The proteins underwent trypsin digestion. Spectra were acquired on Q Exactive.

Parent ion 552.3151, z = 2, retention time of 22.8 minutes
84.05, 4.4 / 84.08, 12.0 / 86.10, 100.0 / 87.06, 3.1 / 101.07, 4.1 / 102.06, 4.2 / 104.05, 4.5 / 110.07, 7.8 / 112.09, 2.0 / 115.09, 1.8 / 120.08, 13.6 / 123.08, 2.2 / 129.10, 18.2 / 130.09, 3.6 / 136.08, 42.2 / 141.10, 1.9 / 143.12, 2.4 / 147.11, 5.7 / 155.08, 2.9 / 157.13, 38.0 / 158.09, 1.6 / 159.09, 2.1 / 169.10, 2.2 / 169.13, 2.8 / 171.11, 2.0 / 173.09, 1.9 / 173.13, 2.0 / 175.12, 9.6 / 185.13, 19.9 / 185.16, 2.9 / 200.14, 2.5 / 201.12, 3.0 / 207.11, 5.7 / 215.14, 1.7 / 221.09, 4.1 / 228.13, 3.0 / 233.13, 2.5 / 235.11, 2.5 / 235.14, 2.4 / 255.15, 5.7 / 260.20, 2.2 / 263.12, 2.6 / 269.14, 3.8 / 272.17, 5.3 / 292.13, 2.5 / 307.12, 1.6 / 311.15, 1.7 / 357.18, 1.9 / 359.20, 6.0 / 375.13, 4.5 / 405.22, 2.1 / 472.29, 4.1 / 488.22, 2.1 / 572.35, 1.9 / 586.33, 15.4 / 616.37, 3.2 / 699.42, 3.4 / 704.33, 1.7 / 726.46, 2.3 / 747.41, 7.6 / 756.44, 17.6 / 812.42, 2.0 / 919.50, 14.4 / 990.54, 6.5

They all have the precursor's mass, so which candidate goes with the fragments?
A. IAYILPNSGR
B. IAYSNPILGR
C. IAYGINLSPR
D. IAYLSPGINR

It is C, IAYGINLSPR. In terms of matched b and y ions, the counts are 5 for A, 5 for B, 11 for C and 5 for D.

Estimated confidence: very strong
Matched peaks:
86.10,imm(L/I)
136.08,imm(Y)
157.13,a2
185.13,b2
756.44,y7
586.33,y5
919.50,y8
175.12,y1
990.54,y9
359.20,y3
207.11,internal AY-CO
255.15,y2-NH3
272.17,y2
472.29,y4
221.09,internal YG
699.42,y6
87.06,imm(N)
228.13,internal IN
201.12,internal LS
292.13,internal AYG
200.14,internal IN-CO
235.11,internal AY
143.12,internal GI-CO
405.22,b4
112.09,imm(R-NH3)
171.11,internal GI
173.13,internal LS-CO
158.09,y1-NH3